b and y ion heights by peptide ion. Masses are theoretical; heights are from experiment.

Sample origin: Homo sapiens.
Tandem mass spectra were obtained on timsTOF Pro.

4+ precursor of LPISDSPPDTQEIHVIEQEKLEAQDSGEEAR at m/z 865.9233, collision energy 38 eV
648.295 | 9999 y6
763.322 | 8173 y7
1091.043 | 7958 y19^2
916.437 | 7416 y16^2
666.823 | 6879 y12^2
1376.157 | 6772 y24^2
1270.117 | 6450 y22^2
710.372 | 6127 b7
1000.502 | 6127 b18^2
561.263 | 5912 y5
1034.501 | 5912 y18^2
859.895 | 5698 y15^2
613.319 | 5590 b6
1129.071 | 5268 b20^2
602.776 | 4946 y11^2
1250.134 | 4624 b22^2
922.452 | 4301 b9
795.374 | 3117 y14^2
965.971 | 3117 y17^2
1091.460 | 3117 y10
324.228 | 2795 b3
411.260 | 2795 b4
891.380 | 2580 y8
1393.685 | 2473 b13
962.417 | 1398 y9
526.287 | 1183 b5
1204.544 | 1183 y11
1280.600 | 1075 b12

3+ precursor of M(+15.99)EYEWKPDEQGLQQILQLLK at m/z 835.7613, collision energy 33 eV
440.149 | 9999 b3
676.777 | 9203 b10^2
1002.972 | 9115 b16^2
811.959 | 8759 y14^2
614.424 | 8671 y5
983.625 | 8407 y8
373.281 | 8051 y3
969.046 | 7699 y16^2
548.858 | 7524 y9^2
641.398 | 7343 y11^2
876.007 | 7255 y15^2
1115.099 | 7079 y18^2
577.369 | 6904 y10^2
492.316 | 6635 y8^2
260.197 | 6371 y2
1033.568 | 5927 y17^2
364.257 | 5576 y6^2
705.919 | 5219 y12^2
1067.001 | 5131 b17^2
883.365 | 5043 b6
705.288 | 4956 b11^2
727.508 | 4956 y6
1179.621 | 4956 y19^2
501.340 | 4602 y4
755.271 | 4602 b5
761.830 | 4514 b12^2
1096.709 | 4514 y9
569.191 | 4423 b4
980.418 | 3806 b7
277.085 | 3361 b2
889.888 | 3186 b14^2
428.287 | 3008 y7^2
1095.445 | 2832 b8
442.186 | 2744 b6^2
855.566 | 2389 y7
946.430 | 2389 b15^2
1153.730 | 2035 y10
1180.086 | 973 b19^2

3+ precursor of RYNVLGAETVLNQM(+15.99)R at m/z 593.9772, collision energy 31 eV
677.340 | 9999 y5
703.389 | 8359 b6
439.232 | 7265 y7^2
564.256 | 7265 y4
533.283 | 6562 b4
323.687 | 5468 b5^2
730.880 | 4453 y13^2
322.154 | 4375 y2
646.367 | 3906 b5
450.213 | 3750 y3
502.762 | 3672 b9^2
877.456 | 3281 y7
1103.584 | 2265 b10
434.215 | 1875 b3
776.408 | 1797 y6
1004.516 | 1797 b9
774.426 | 1719 b7
903.468 | 859 b8
1006.499 | 859 y8

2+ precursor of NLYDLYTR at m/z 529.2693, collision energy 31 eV
830.404 | 9999 y6
667.341 | 6410 y5
439.230 | 5703 y3
943.488 | 4231 y7
552.314 | 4167 y4
276.167 | 3142 y2
391.198 | 2949 b3

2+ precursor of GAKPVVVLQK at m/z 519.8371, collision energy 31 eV
782.513 | 9999 y7
275.171 | 5668 y2
685.461 | 5668 y6
487.324 | 5512 y4
586.392 | 4016 y5
552.350 | 3857 b6
764.503 | 1654 b8
388.255 | 945 y3
354.214 | 787 b4
651.419 | 787 b7

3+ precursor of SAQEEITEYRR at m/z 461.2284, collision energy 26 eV
612.304 | 9999 y9^2
548.275 | 9652 y8^2
419.233 | 7480 y6^2
604.283 | 6694 b10^2
647.823 | 6606 y10^2
483.754 | 5912 y7^2
623.326 | 5390 y4
287.135 | 4870 b3
724.374 | 4609 y5

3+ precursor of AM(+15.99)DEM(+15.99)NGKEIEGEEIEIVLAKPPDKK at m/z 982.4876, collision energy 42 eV
584.340 | 9999 y5
448.782 | 4895 y8^2
275.208 | 4101 y2
554.858 | 3933 y10^2
798.314 | 3515 b14^2
954.538 | 3388 y17^2
995.625 | 3137 y9
1117.514 | 3137 b20^2
712.435 | 2929 y6
1336.127 | 2929 b24^2
975.919 | 2888 b17^2
724.228 | 2761 b6
733.792 | 2719 b13^2
519.697 | 2678 b9^2
1025.453 | 2595 b18^2
498.316 | 2510 y9^2
1108.709 | 2468 y10
463.149 | 2008 b4
487.287 | 2008 y4
1111.618 | 2008 y20^2
1168.639 | 2008 y21^2
640.760 | 1966 b11^2
897.996 | 1925 y16^2
783.472 | 1841 y7
1237.751 | 1799 y11
675.921 | 1758 y12^2
1081.995 | 1715 b19^2
334.107 | 1673 b3
610.185 | 1673 b5
1019.059 | 1632 y18^2
896.556 | 1465 y8
919.377 | 1380 b16^2
854.856 | 1339 b15^2
1181.561 | 1297 b21^2
1151.471 | 962 b10
909.344 | 879 b8
1400.175 | 879 b25^2

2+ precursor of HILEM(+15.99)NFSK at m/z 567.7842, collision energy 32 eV
495.256 | 9999 y4
381.213 | 9447 y3
997.502 | 8988 y8
642.292 | 7431 y5
884.418 | 6513 y7
251.150 | 6240 b2
493.277 | 5502 b4
901.424 | 4770 b7
364.234 | 4494 b3
754.355 | 4404 b6
640.312 | 4035 b5
771.334 | 4035 y6
988.456 | 1284 b8

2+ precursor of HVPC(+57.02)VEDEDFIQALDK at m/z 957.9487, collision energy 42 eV
574.320 | 9999 y5
237.135 | 8847 b2
837.356 | 8075 b7
1078.542 | 7948 y9
446.261 | 7563 y4
593.286 | 6923 b5
1678.763 | 6664 y14
375.224 | 6025 y3
722.329 | 5512 b6
1341.578 | 5385 b11
1228.494 | 5258 b10
1322.611 | 4357 y11
1540.674 | 4101 b13
262.140 | 3974 y2
1081.426 | 3076 b9
1421.679 | 3076 y12
687.404 | 2949 y6
949.499 | 2949 y8
834.472 | 1410 y7
1193.568 | 1282 y10

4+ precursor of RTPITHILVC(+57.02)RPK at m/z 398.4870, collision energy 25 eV
772.450 | 9999 y6
569.341 | 8676 b5
410.245 | 6952 b7^2
353.703 | 6689 b6^2
560.297 | 6489 y4
355.209 | 5165 b3
511.800 | 4238 y8^2
706.399 | 4172 b6
468.293 | 3906 b4
258.156 | 3840 b2
400.267 | 3576 y3
659.366 | 3444 y5
596.337 | 3376 b10^2
819.484 | 2450 b7